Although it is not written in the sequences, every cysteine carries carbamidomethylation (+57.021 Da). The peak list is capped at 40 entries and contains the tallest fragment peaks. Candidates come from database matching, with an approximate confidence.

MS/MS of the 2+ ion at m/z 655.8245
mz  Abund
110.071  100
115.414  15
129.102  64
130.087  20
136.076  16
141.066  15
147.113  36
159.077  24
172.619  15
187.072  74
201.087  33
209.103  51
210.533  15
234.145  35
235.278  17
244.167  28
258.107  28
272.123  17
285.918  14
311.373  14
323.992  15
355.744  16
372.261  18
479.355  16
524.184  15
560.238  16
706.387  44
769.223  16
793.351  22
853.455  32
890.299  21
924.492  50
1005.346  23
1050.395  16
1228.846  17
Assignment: GEAEAFGYNKPK
Confidence: confident, 99%
Not ruled out: n/a
Modified residues: none; Chemical formula: C59H87N15O19; Calculated mass: 1309.6303 Da; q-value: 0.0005; Protein match: 2-oxoglutarate dehydrogenase, mitochondrial (ASPBRDRAFT_43970, A0A1L9UH99); Residues: 180-191; Observed mass: 1309.634 Da; Order not fixed by the main ion series: G1-E2, G7-N9
Labelled peaks:
- y1-H2O, 129.10
- y1-NH3, 130.09
- imm. Y, 136.08
- y1, 147.11
- a2, 159.08
- b2, 187.07
- y2, 244.17
- b3, 258.11
- int(AEA), 272.12
- y3, 372.26
- y6, 706.39
- y7, 853.46
- y8, 924.49

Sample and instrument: Sample: Aspergillus brasiliensis CBS 101740. Enzymatic digestion was performed using trypsin. The instrument used was Q Exactive HF.